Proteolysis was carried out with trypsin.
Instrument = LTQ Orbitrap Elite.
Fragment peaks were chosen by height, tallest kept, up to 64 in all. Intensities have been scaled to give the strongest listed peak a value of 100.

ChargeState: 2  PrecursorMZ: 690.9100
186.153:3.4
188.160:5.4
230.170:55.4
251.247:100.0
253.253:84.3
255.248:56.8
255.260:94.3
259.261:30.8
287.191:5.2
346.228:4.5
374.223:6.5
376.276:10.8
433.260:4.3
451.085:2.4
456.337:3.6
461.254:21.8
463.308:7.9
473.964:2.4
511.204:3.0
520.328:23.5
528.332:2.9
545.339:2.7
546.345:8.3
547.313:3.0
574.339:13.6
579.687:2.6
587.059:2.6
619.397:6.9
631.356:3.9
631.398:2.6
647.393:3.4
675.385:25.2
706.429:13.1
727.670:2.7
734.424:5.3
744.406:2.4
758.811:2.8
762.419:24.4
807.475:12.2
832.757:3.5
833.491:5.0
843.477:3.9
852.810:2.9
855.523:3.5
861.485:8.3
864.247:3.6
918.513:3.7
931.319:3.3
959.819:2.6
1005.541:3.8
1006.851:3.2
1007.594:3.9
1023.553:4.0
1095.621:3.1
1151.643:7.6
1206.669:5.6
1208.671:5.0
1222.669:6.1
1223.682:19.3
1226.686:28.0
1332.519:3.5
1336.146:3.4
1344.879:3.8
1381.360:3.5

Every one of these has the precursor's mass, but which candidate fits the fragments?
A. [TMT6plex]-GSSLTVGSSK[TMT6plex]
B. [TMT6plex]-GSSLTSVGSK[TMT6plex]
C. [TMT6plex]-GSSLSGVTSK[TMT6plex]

(B)

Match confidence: 99%
Explained peaks:
230.170 → tag ion
287.191 → b1
346.228 → a2
374.223 → b2
376.276 → y1
433.260 → a3
461.254 → b3
463.308 → y2
520.328 → y3
546.345 → a4
574.339 → b4
619.397 → y4
647.393 → a5
675.385 → b5
706.429 → y5
734.424 → a6
744.406 → b6-18
762.419 → b6
807.475 → y6
833.491 → a7
843.477 → b7-18
861.485 → b7
918.513 → b8
1005.541 → b9
1007.594 → y8